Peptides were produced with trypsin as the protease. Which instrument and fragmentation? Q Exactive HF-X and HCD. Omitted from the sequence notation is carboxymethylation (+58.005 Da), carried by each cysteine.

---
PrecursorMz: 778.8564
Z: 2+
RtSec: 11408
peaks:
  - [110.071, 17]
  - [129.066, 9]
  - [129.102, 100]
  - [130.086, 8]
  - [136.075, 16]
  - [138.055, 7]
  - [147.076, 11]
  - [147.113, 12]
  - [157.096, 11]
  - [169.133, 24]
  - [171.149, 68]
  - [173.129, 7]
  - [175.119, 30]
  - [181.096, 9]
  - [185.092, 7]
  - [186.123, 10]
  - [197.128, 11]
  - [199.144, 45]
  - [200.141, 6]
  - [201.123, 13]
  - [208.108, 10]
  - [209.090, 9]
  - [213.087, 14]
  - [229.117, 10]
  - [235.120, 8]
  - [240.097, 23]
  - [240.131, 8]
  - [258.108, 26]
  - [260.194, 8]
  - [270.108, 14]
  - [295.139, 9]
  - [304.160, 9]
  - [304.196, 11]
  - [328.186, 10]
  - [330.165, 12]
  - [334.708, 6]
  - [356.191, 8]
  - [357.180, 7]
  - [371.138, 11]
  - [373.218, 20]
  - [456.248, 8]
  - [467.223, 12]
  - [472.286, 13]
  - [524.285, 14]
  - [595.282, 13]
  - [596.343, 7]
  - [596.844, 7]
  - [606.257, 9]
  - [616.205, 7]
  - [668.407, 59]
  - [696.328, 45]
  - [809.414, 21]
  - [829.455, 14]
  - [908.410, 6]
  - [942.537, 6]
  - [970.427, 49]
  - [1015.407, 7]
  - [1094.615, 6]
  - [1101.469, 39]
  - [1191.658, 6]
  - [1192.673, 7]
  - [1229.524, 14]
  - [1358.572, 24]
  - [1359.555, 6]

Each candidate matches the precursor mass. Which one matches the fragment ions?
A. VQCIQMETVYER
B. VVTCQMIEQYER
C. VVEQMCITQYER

C, peptide VVEQMCITQYER. Count the b and y ions that match: 3 for A, 6 for B and 13 for C.

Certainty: 0.99
Fragment annotation:
136.075  imm Y
171.149  a2
175.119  y1
199.144  b2
304.160  y2
328.186  b3
456.248  b4
467.223  y3
595.282  y4
606.257  y9-H2O²⁺
696.328  y5
809.414  y6
970.427  y7
1101.469  y8
1229.524  y9
1358.572  y10